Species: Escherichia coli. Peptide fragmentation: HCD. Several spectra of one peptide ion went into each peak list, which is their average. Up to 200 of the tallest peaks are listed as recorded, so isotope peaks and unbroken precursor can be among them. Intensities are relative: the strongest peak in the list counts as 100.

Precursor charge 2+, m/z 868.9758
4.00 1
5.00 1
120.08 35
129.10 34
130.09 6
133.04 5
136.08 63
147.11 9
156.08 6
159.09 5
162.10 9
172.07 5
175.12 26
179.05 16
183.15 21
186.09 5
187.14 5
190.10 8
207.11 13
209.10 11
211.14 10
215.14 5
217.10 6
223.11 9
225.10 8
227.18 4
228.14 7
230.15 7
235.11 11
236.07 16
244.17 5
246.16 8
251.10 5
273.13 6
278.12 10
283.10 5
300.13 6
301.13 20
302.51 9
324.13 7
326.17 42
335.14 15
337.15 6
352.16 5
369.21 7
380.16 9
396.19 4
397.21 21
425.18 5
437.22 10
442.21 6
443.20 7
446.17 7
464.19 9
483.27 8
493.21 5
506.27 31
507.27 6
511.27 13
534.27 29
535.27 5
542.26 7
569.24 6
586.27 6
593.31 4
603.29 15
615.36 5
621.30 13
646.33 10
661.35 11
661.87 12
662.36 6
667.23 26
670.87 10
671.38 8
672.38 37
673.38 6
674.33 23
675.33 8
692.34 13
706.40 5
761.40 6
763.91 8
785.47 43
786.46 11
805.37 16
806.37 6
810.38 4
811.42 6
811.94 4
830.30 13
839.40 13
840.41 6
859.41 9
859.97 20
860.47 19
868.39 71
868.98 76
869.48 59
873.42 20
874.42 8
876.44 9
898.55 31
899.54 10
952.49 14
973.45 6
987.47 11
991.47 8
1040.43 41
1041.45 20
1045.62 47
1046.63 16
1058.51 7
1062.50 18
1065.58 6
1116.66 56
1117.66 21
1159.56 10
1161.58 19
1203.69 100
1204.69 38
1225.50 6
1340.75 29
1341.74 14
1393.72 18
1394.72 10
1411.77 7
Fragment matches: 120.08 = imm(F); 175.12 = y1; 183.15 = a2; 186.09 = int. GQ; 209.10 = int. AH; 211.14 = b2; 225.10 = int. HS; 227.18 = int. IL; 246.16 = y2; 324.13 = int. DAH; 326.17 = b3; 369.21 = a4; 397.21 = b4; 437.22 = int. LDAH; 506.27 = a5; 507.27 = a5 13C; 534.27 = b5; 535.27 = b5 13C; 593.31 = a6; 603.29 = b6-H2O; 615.36 = y5; 621.30 = b6; 661.87 = y12-H2O++; 662.36 = y12-NH3++; 670.87 = y12++; 671.38 = y12++ 13C; 672.38 = y6; 673.38 = y6 13C; 674.33 = b7-H2O; 675.33 = b7-H2O 13C; 692.34 = b7; 706.40 = y13++; 763.91 = y14++; 785.47 = y7; 786.46 = y7 13C; 811.42 = a8; 811.94 = y15-NH3++; 839.40 = b8; 840.41 = b8 13C; 859.97 = precursor-H2O++; 860.47 = precursor-H2O++ 13C; 868.98 = precursor++; 869.48 = precursor++ 13C; 898.55 = y8; 899.54 = y8 13C; 952.49 = b9; 1045.62 = y9; 1046.63 = y9 13C; 1065.58 = b10; 1116.66 = y10; 1117.66 = y10 13C; 1203.69 = y11; 1204.69 = y11 13C; 1340.75 = y12; 1341.74 = y12 13C; 1411.77 = y13
Possible sequences:
1. PLDAHSAFILGQQIAR, confident
Mods: none
Elemental formula: C78H125N23O22
Theoretical neutral mass: 1735.9370 Da
Intensity explained: 58%
Cleavages seen: 12 of 15
Species: Escherichia coli